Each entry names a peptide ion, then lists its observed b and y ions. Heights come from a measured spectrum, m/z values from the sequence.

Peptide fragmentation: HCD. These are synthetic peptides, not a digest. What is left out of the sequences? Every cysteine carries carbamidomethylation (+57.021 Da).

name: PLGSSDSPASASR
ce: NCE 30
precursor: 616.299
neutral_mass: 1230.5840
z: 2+
m/z | Relative intensity | ion
175.119 | 30 | y1
211.144 | 300 | b2
262.151 | 20 | y2
268.166 | 120 | b3
333.188 | 20 | y3
355.198 | 70 | b4
420.220 | 30 | y4
491.257 | 10 | y5
511.231 | 10 | y11 2+
557.257 | 70 | b6
567.773 | 70 | y12 2+
588.310 | 220 | y6
644.289 | 20 | b7
675.342 | 280 | y7
790.369 | 130 | y8
877.401 | 190 | y9
964.433 | 140 | y10
1021.454 | 999 | y11
1134.539 | 220 | y12

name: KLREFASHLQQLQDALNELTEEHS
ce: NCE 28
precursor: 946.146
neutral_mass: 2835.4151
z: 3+
m/z | Relative intensity | ion
243.109 | 599 | y2
372.151 | 200 | y3
485.267 | 400 | b8 2+
541.809 | 500 | b9 2+
602.242 | 300 | y5
605.838 | 899 | b10 2+
669.867 | 999 | b11 2+
715.326 | 200 | y6
726.410 | 899 | b12 2+
745.436 | 200 | b6
790.439 | 699 | b13 2+
832.468 | 200 | b7
847.952 | 599 | b14 2+
883.471 | 300 | b15 2+
934.455 | 200 | y16 2+
940.013 | 300 | b16 2+
958.411 | 200 | y8
969.526 | 300 | b8
997.034 | 200 | b17 2+
1061.556 | 300 | b18 2+
1071.495 | 200 | y9
1082.611 | 200 | b9
1118.098 | 200 | b19 2+
1142.532 | 200 | y10
1210.669 | 100 | b10
1257.559 | 300 | y11
1297.664 | 200 | b22 2+

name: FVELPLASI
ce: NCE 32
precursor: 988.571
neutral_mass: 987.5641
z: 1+
m/z | Relative intensity | ion
247.144 | 549 | b2
290.171 | 130 | y3
376.187 | 869 | b3
489.271 | 150 | b4
500.308 | 999 | y5
586.324 | 130 | b5
613.392 | 80 | y6

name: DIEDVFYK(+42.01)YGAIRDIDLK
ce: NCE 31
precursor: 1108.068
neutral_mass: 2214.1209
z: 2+
m/z | Relative intensity | ion
147.113 | 260 | y1
229.118 | 589 | b2
260.197 | 649 | y2
358.161 | 230 | b3
375.224 | 210 | y3
473.188 | 999 | b4
488.308 | 110 | y4
572.256 | 470 | b5
667.377 | 90 | y11 2+
719.325 | 220 | b6
748.909 | 100 | y12 2+
759.436 | 120 | y6
822.443 | 90 | y13 2+
871.977 | 240 | y14 2+
882.388 | 80 | b7
994.012 | 90 | y16 2+
1000.579 | 709 | y9
1163.642 | 719 | y10
1333.747 | 609 | y11
1496.811 | 709 | y12
1643.879 | 579 | y13
1727.828 | 90 | b14
1742.948 | 70 | y14
1857.974 | 80 | y15
1955.938 | 80 | b16

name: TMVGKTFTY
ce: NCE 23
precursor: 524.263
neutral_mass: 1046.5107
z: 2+
m/z | Relative intensity | ion
182.081 | 130 | y1
233.095 | 619 | b2
283.129 | 60 | y2
332.164 | 100 | b3
408.219 | 50 | y7 2+
433.726 | 30 | b8 2+
473.739 | 60 | y8 2+
517.280 | 10 | b5
659.340 | 20 | y5
716.361 | 400 | y6
765.396 | 40 | b7
815.430 | 999 | y7
866.444 | 90 | b8
946.470 | 20 | y8

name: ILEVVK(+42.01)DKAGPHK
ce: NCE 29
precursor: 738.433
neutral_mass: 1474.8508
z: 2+
m/z | Relative intensity | ion
147.113 | 110 | y1
227.175 | 460 | b2
284.172 | 110 | y2
356.218 | 619 | b3
438.246 | 370 | y4
455.286 | 380 | b4
560.827 | 480 | y10 2+
625.349 | 999 | y11 2+
637.378 | 190 | y6
681.891 | 649 | y12 2+
752.405 | 350 | y7
922.510 | 579 | y8
1021.579 | 789 | y9
1120.647 | 490 | y10
1249.690 | 579 | y11

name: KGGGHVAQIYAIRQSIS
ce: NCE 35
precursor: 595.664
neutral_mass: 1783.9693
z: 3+
m/z | Relative intensity | ion
106.050 | 190 | y1
110.071 | 80 | immonium H
219.116 | 100 | b5 2+
219.134 | 30 | y2
268.651 | 270 | b6 2+
300.167 | 30 | b4
304.169 | 310 | b7 2+
368.198 | 999 | b8 2+
424.741 | 220 | b9 2+
434.225 | 20 | y4
437.226 | 599 | b5
506.272 | 70 | b10 2+
536.294 | 230 | b6
541.791 | 30 | b11 2+
590.326 | 240 | y5
607.331 | 460 | b7
676.383 | 80 | b13 2+
703.410 | 310 | y6
735.390 | 579 | b8
740.413 | 90 | b14 2+
774.447 | 779 | y7
783.929 | 320 | b15 2+
828.944 | 20 | y16 2+
840.471 | 50 | b16 2+
848.474 | 240 | b9
937.510 | 959 | y8
1011.537 | 30 | b10
1050.594 | 270 | y9
1178.653 | 110 | y10
1249.690 | 60 | y11

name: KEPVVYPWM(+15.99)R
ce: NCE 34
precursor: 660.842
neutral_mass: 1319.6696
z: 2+
m/z | Relative intensity | ion
175.119 | 185 | y1
258.145 | 333 | b2
355.198 | 37 | b3
384.679 | 37 | y5 2+
407.229 | 74 | b7 2+
454.266 | 55 | b4
500.269 | 130 | b8 2+
508.234 | 37 | y3
532.273 | 259 | y8 2+
553.334 | 55 | b5
605.286 | 666 | y4
716.398 | 19 | b6
768.350 | 537 | y5
867.418 | 555 | y6
966.487 | 130 | y7
999.530 | 999 | b8
1063.539 | 407 | y8
1192.582 | 37 | y9

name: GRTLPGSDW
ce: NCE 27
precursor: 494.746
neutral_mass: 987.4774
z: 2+
m/z | Relative intensity | ion
205.097 | 380 | y1
214.130 | 10 | b2
263.161 | 20 | b5 2+
291.672 | 10 | b6 2+
315.178 | 30 | b3
320.124 | 210 | y2
335.188 | 10 | b7 2+
392.701 | 10 | b8 2+
407.156 | 20 | y3
428.262 | 490 | b4
525.314 | 30 | b5
561.230 | 320 | y5
582.336 | 100 | b6
669.368 | 270 | b7
784.395 | 999 | b8

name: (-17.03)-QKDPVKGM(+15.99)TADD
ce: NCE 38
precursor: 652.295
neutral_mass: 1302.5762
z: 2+
m/z | Relative intensity | ion
134.045 | 180 | y1
240.134 | 529 | b2
249.072 | 410 | y2
320.109 | 30 | y3
340.192 | 10 | b6 2+
355.161 | 999 | b3
368.703 | 20 | b7 2+
421.157 | 30 | y4
442.221 | 40 | b8 2+
452.214 | 120 | b4
492.745 | 40 | b9 2+
551.282 | 320 | b5
585.777 | 30 | b11 2+
679.377 | 60 | b6
736.399 | 40 | b7
753.308 | 90 | y7
852.377 | 30 | y8
883.434 | 50 | b8
949.430 | 110 | y9
984.482 | 20 | b9
1055.519 | 20 | b10
1064.456 | 10 | y10

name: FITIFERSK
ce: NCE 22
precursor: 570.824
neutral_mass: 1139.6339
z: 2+
m/z | Relative intensity | ion
147.113 | 30 | y1
234.145 | 30 | y2
261.160 | 440 | b2
362.207 | 290 | b3
390.246 | 100 | y3
440.748 | 769 | y7 2+
475.292 | 30 | b4
497.290 | 80 | y8 2+
519.289 | 110 | y4
666.357 | 480 | y5
779.441 | 270 | y6
880.489 | 999 | y7
907.504 | 30 | b7
994.536 | 40 | b8

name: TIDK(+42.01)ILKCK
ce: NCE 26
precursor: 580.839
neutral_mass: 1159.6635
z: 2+
m/z | Relative intensity | ion
147.113 | 400 | y1
215.139 | 340 | b2
307.143 | 340 | y2
330.166 | 50 | b3
416.260 | 110 | y6 2+
435.238 | 230 | y3
473.773 | 649 | y7 2+
500.271 | 240 | b4
530.315 | 230 | y8 2+
548.323 | 340 | y4
613.356 | 190 | b5
661.407 | 190 | y5
726.440 | 50 | b6
831.512 | 220 | y6
946.539 | 999 | y7
1014.565 | 180 | b8

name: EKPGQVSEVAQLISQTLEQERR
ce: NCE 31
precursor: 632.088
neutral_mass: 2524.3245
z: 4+
m/z | Relative intensity | ion
166.114 | 10 | y2 2+
175.119 | 50 | y1
258.145 | 30 | b2
294.664 | 10 | y4 2+
331.220 | 80 | y2
415.728 | 10 | y6 2+
428.214 | 30 | b8 2+
466.251 | 40 | y7 2+
477.748 | 20 | b9 2+
513.267 | 30 | b10 2+
530.281 | 80 | y8 2+
540.278 | 40 | b5
573.797 | 619 | y9 2+
577.296 | 40 | b11 2+
588.321 | 30 | y4
630.339 | 999 | y10 2+
639.346 | 40 | b6
686.881 | 759 | y11 2+
726.378 | 30 | b7
733.896 | 10 | b14 2+
750.910 | 659 | y12 2+
756.736 | 40 | y20 3+
786.429 | 669 | y13 2+
835.963 | 180 | y14 2+
855.421 | 160 | b8
900.484 | 90 | y15 2+
944.000 | 150 | y16 2+
954.489 | 80 | b9
993.534 | 30 | y17 2+
1025.526 | 60 | b10
1086.074 | 10 | y19 2+
1153.585 | 50 | b11